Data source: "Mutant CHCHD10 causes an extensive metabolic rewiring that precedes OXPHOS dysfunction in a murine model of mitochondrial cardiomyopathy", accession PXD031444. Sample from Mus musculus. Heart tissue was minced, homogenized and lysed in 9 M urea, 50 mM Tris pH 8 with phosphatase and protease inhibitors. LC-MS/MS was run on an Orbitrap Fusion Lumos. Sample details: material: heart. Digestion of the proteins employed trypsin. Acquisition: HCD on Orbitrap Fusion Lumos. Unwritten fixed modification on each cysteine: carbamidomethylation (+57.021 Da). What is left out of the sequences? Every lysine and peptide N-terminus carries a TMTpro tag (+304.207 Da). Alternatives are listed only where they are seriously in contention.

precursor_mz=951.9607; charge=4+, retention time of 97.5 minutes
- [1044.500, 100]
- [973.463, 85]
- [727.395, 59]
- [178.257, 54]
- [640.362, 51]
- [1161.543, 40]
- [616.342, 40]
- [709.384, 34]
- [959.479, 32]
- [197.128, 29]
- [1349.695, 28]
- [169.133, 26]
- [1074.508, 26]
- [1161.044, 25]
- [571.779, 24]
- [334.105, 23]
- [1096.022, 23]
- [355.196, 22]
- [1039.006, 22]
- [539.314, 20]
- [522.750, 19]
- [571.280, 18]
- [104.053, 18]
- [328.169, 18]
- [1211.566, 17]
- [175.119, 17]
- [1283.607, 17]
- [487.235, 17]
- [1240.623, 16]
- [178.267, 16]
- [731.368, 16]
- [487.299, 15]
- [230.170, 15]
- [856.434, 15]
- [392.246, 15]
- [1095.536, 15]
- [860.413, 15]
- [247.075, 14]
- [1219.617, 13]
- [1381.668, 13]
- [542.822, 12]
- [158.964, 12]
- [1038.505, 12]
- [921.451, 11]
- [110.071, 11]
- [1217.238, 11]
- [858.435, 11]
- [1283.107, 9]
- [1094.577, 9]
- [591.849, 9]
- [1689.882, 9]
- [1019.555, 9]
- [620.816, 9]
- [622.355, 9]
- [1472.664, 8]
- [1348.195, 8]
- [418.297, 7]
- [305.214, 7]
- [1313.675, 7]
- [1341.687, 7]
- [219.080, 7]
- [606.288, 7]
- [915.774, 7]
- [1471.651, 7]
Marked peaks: 175.119 is y1 | 487.299 is y4 | 616.342 is y5 | 731.368 is y6 | 860.413 is y7 | 959.479 is y8 | 1074.508 is y9 | 1211.566 is y10 | 606.288 is y10++ | 1471.651 is y12 | 1038.505 is y15++ | 1161.044 is y17++ | 1283.107 is y19++ | 392.246 is b1 | 539.314 is b2 | 640.362 is b3 | 727.395 is b4 | 858.435 is b5 | 973.463 is b6 | 1044.500 is b7 | 1240.623 is b9 | 622.355 is b3-H2O | 709.384 is b4-H2O | 169.133 is internal-PV-CO | 197.128 is internal-PV | 219.080 is internal-SM | 247.075 is internal-MD | 328.169 is internal-PVM | 334.105 is internal-SMD | 104.053 is imm(M) | 110.071 is imm(H) | 305.214 is intact tag | 1039.006 is y15++ 13C | 1161.543 is y17++ 13C | 1283.607 is y19++ 13C | 1472.664 is y12 13C
Ranking: {"SFTSMDAPVMIMNGKDEMHDVEDELAQR": "99%"}
Modified residues: only the fixed ones | Calculated mass: 3803.8124 Da | Mass error: +0.3 ppm | Share of listed intensity explained: 68% | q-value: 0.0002 | Protein match: Gamma-adducin (Add3, Q9QYB5) | Taxon: Mus musculus | Observed mass: 3803.814 Da